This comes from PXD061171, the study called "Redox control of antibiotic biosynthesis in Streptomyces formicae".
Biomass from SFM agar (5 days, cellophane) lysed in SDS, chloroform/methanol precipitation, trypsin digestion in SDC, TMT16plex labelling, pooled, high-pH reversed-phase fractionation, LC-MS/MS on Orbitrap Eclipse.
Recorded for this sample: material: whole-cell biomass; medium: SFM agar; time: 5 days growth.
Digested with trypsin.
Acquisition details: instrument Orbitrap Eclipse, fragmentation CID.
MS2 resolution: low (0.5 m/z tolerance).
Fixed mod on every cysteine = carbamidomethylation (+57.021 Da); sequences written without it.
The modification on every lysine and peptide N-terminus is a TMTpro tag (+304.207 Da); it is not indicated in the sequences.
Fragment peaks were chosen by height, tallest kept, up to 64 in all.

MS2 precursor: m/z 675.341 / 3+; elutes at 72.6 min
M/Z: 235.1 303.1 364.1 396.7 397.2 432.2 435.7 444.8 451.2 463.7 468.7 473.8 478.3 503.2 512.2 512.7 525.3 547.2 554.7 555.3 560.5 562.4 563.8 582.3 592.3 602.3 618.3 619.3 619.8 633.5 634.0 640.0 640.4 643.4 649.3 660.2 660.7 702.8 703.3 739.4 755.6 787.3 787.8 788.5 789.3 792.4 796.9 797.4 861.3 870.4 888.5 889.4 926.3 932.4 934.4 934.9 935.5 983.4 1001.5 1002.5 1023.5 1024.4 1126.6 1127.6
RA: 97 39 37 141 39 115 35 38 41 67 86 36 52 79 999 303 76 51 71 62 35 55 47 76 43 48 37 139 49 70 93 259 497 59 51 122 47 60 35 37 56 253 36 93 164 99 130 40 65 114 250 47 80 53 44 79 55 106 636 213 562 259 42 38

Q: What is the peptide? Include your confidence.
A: GYFDTIPHEIDEAGR (very high, 99%)

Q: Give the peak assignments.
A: y3 303.1, y4 432.2, y8++ 463.7, y9++ 512.2, b2 525.3, y5 547.2, b8++ 618.3, y11++ 619.3, y6 660.2, b10++ 739.4, b4 787.3, y7 789.3, b11++ 796.9, b12++ 861.3, b5-H2O 870.4, b5 888.5, b5 iso1 889.4, y8 926.3, b6-H2O 983.4, b6 1001.5, b6 iso1 1002.5, y9 1023.5, y9 iso1 1024.4

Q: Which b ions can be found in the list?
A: b2, b4, b5, b6, b8, b10, b11 and b12.

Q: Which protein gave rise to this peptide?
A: Maltose/maltodextrin ABC transporter, permease protein MalG (KY5_2225, A0A291Q6X4), residues 186 to 200.

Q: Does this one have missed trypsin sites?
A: Missed cleavages: none.